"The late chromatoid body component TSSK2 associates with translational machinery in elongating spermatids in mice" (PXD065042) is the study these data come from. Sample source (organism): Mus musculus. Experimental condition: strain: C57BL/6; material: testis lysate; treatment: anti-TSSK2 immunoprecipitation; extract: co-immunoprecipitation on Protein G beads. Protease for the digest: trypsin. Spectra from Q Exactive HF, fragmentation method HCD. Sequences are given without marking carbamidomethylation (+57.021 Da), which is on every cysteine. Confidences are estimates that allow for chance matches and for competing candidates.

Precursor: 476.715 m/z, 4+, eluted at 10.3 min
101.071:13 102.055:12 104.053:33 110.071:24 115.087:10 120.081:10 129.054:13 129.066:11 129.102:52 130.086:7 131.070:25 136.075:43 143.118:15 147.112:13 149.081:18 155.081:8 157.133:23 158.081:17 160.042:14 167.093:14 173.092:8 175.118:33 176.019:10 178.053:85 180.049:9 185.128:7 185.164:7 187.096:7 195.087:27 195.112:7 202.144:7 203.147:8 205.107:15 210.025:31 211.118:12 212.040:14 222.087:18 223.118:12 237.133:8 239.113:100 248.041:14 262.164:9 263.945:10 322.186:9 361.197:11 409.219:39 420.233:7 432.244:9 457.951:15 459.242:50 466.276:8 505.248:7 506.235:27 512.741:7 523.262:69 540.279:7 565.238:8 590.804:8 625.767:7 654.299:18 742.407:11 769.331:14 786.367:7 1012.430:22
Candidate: THPNDKEGQQDMNSFR (0.99)
Modified residues: none | Elemental formula: C77H118N26O29S | Theoretical neutral mass: 1902.8279 Da | Intensity explained: 36% | Backbone bonds with an ion: 8 of 15 | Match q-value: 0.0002 | Observed mass: 1902.831 Da
Ion assignments: 239.113 [b2]; 523.262 [y4]; 409.219 [y3]; 104.053 [imm M]; 175.118 [y1]; 506.235 [y4-NH3]; 110.071 [imm H]; 654.299 [y5]; 769.331 [y6]; 101.071 [imm Q]; 211.118 [a2]; 102.055 [imm E]; 120.081 [imm F]; 322.186 [y2]; 565.238 [b5]; 625.767 [b11++]; 505.248 [y4-H2O]